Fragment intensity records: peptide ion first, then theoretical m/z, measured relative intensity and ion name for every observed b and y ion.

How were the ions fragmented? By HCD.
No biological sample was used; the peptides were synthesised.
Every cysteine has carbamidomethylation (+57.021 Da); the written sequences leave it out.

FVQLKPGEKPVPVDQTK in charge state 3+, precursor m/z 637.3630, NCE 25
147.11/3 = y1, 246.13/2 = y4^2+,
247.14/36 = b2, 248.16/2 = y2,
344.19/16 = y6^2+, 375.20/36 = b3,
376.22/4 = y3, 442.25/26 = y8^2+,
488.29/14 = b4, 491.25/3 = y4,
506.30/6 = y9^2+, 514.30/11 = b9^2+,
562.83/3 = b10^2+, 590.31/2 = y5,
612.36/20 = b11^2+, 616.38/7 = b5,
647.85/46 = y12^2+, 687.37/100 = y6,
711.90/22 = y13^2+, 767.94/8 = b14^2+,
768.44/34 = y14^2+, 786.44/6 = y7,
831.96/2 = b15^2+, 832.47/64 = y15^2+,
882.01/3 = y16^2+, 882.49/6 = b16^2+,
883.49/39 = y8, 899.50/4 = b8,
1027.59/17 = b9, 1223.71/2 = b11,
1294.70/3 = y12

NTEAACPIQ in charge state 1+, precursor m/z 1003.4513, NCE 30
147.08/36 = y1, 216.10/25 = b2,
260.16/17 = y2, 345.14/17 = b3,
357.21/100 = y3, 416.18/37 = b4,
487.21/35 = b5, 517.24/50 = y4,
588.28/3 = y5, 647.25/10 = b6

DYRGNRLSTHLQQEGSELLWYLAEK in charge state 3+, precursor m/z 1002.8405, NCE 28
147.11/33 = y1, 276.16/33 = y2,
347.19/56 = y3, 460.28/33 = y4,
623.34/33 = y5, 721.37/11 = b12^2+,
809.42/22 = y6, 849.92/22 = b14^2+,
986.47/22 = b17^2+, 1043.01/33 = b18^2+,
1099.55/100 = b19^2+, 1192.59/67 = b20^2+,
1274.12/44 = b21^2+, 1330.66/11 = b22^2+,
1366.18/22 = b23^2+, 1430.70/22 = b24^2+

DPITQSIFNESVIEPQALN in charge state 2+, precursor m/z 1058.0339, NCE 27
133.06/6 = y1, 246.14/5 = y2,
317.18/5 = y3, 326.17/3 = b3,
427.22/4 = b4, 445.24/2 = y4,
542.29/100 = y5, 555.28/6 = b5,
642.31/4 = b6, 671.34/15 = y6,
755.39/8 = b7, 784.42/5 = y7,
902.46/8 = b8, 970.52/2 = y9,
1016.50/3 = b9, 1145.55/11 = b10,
1232.58/4 = b11, 1331.65/6 = b12,
1444.73/5 = b13, 1573.77/3 = b14

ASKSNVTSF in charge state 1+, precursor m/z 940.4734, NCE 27
374.20/15 = b4, 488.25/18 = b5,
587.31/100 = b6, 688.36/41 = b7,
775.39/38 = b8, 782.40/19 = y7

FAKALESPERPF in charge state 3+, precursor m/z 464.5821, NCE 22
166.09/16 = y1, 219.11/4 = b2,
263.14/3 = y2, 266.17/2 = b5^2+,
323.17/100 = y5^2+, 330.69/13 = b6^2+,
366.69/33 = y6^2+, 374.21/25 = b7^2+,
418.24/4 = b4, 419.24/4 = y3,
487.25/2 = b9^2+, 531.33/8 = b5,
548.28/18 = y4, 587.32/11 = y10^2+,
613.83/8 = b11^2+, 622.84/14 = y11^2+,
645.34/96 = y5, 660.37/26 = b6,
732.37/24 = y6, 747.40/23 = b7

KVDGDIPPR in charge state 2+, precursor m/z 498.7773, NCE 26
175.12/3 = y1, 228.17/12 = b2,
272.17/3 = y2, 343.20/13 = b3,
369.22/29 = y3, 482.31/47 = y4,
515.25/21 = b5, 597.34/4 = y5,
628.33/14 = b6, 654.36/29 = y6,
769.38/100 = y7, 868.45/55 = y8

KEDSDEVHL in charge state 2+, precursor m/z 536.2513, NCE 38
132.10/1 = y1, 258.14/6 = b2,
269.16/100 = y2, 368.23/12 = y3,
373.17/6 = b3, 460.20/2 = b4,
470.70/3 = b8^2+, 497.27/3 = y4,
575.23/9 = b5, 612.30/3 = y5,
699.33/7 = y6, 704.27/16 = b6,
803.34/24 = b7, 814.36/11 = y7,
940.40/1 = b8, 943.40/12 = y8

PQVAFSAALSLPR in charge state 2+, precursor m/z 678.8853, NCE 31
175.12/5 = y1, 226.12/100 = b2,
272.17/10 = y2, 325.19/45 = b3,
385.26/4 = y3, 396.22/24 = b4,
472.29/9 = y4, 543.29/6 = b5,
585.37/7 = y5, 630.32/3 = b6,
656.41/12 = y6, 701.36/1 = b7,
727.45/14 = y7, 772.40/1 = b8,
814.48/33 = y8, 961.55/36 = y9,
1032.58/46 = y10, 1131.65/44 = y11,
1259.71/4 = y12

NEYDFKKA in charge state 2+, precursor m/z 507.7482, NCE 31
218.15/51 = y2, 244.09/67 = b2,
247.16/4 = y4^2+, 346.24/26 = y3,
386.21/14 = y6^2+, 407.16/10 = b3,
450.73/7 = y7^2+, 493.31/38 = y4,
522.18/6 = b4, 608.34/44 = y5,
771.40/100 = y6, 900.45/20 = y7

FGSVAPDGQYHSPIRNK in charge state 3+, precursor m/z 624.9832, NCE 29
147.11/7 = y1, 205.10/14 = b2,
261.16/3 = y2, 292.13/14 = b3,
391.20/3 = b4, 462.23/3 = b5,
600.32/19 = y10^2+, 627.39/9 = y5,
657.83/6 = y11^2+, 706.36/100 = y12^2+,
714.43/9 = y6, 731.34/1 = b8,
741.88/69 = y13^2+, 791.41/13 = y14^2+,
834.93/19 = y15^2+, 851.48/7 = y7,
863.44/23 = y16^2+, 1014.55/4 = y8,
1199.63/1 = y10, 1411.71/3 = y12